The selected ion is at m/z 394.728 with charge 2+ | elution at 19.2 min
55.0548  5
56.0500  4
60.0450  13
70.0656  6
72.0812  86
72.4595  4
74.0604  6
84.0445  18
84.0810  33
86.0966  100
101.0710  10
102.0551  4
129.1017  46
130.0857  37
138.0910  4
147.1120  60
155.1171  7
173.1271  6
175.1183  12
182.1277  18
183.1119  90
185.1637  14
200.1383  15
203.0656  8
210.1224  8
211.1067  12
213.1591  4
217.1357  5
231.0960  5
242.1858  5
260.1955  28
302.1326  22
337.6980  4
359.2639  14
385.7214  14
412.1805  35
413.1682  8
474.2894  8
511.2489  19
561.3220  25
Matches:
1. QVSDVLK [confident]
Mods: none | Chemical formula: C34H61N9O12 | Monoisotopic mass: 787.4440 Da | Share of listed intensity explained: 78% | Bond coverage: 5 of 6 | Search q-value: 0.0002 | Protein match: OmpA-like domain-containing protein (NITMOv2_2507, A0A0K2GD97) | Precursor neutral mass: 787.441 Da | Stretches of unproven order: Q1-V2
Annotated peaks: 147.11 y1 +K | 260.20 y2 +L | 359.26 y3 +V | 474.29 y4 +D | 561.32 y5 +S | 129.10 y1-H2O | 130.09 y1-NH3 | 242.19 y2-H2O | 210.12 b2-H2O | 211.11 b2-NH3 | 412.18 b4-H2O | 413.17 b4-NH3 | 511.25 b5-H2O | 101.07 a1 | 200.14 a2 | 385.72 p-H2O^2 | 185.16 int VL-CO | 203.07 int SD | 213.16 int VL | 302.13 int VSD | 60.05 immonium S | 72.08 immonium V | 84.04 immonium Q-NH3 | 84.08 immonium K-NH3 | 86.10 immonium L/I

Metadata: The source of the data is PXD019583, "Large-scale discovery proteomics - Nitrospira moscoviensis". The sample material stems from Nitrospira moscoviensis. Experimental condition: run type: fraction series; strain: M-1; genome: NZ_CP011801.1; material: cells; medium: NOB mineral salts medium with nitrite; setting: membrane bioreactor, steady state; extract: soluble protein fraction, high pH reversed-phase fractionated; fraction: high pH fraction 2. The digestion used trypsin. The peptides were measured on Q Exactive.